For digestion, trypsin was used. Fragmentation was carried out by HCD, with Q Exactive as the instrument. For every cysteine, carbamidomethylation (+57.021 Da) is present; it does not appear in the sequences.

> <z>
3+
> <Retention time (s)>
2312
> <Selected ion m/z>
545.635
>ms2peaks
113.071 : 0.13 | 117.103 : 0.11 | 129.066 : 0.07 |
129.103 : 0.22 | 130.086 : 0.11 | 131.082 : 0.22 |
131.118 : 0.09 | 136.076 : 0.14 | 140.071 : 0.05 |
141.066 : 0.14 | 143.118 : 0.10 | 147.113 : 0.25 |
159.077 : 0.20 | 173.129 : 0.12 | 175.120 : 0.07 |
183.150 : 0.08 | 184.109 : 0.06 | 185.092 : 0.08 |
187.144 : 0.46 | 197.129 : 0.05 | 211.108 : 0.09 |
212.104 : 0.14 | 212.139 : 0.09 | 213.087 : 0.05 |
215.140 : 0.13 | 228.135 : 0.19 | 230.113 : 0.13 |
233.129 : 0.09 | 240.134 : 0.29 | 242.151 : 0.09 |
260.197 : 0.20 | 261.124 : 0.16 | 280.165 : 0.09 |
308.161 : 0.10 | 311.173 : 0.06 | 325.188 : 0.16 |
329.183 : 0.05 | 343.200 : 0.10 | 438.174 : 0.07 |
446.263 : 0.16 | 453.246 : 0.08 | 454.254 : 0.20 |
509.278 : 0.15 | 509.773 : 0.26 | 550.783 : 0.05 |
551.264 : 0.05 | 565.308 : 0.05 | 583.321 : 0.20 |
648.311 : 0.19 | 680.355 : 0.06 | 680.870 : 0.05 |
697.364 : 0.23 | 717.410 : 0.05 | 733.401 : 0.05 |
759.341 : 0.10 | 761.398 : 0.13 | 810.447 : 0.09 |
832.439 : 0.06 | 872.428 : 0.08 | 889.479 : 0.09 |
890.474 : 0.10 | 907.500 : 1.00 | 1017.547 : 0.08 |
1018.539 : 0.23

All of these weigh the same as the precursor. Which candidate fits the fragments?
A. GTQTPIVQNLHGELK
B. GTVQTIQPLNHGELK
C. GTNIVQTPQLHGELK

B. Matches among the b and y ions: 6 for A, 9 for B and 5 for C.

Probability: 0.99
Explained peaks: y(1)-H2O (129.103); y(1)-NH3 (130.086); a(2) (131.082); b(2)-H2O (141.066); y(1) (147.113); b(2) (159.077); internal TI-CO (187.144); internal TI-H2O (197.129); internal QT-H2O (212.104); internal TI (215.140); internal VQ (228.135); internal QT (230.113); b(3)-H2O (240.134); internal IQ (242.151); y(2) (260.197); internal TVQ-H2O (311.173); internal PLN (325.188); internal TVQ (329.183); internal QTI (343.200); internal NHGE (438.174); y(4) (446.263); internal QPLN (453.246); y(8) 2+ (454.254); y(9)-H2O 2+ (509.278); y(9)-NH3 2+ (509.773); y(5)-H2O (565.308); y(5) (583.321); internal PLNHGE (648.311); y(12)-NH3 2+ (680.870); y(6) (697.364); y(7) (810.447); y(8)-NH3 (890.474); y(8) (907.500); y(9)-H2O (1017.547); y(9)-NH3 (1018.539)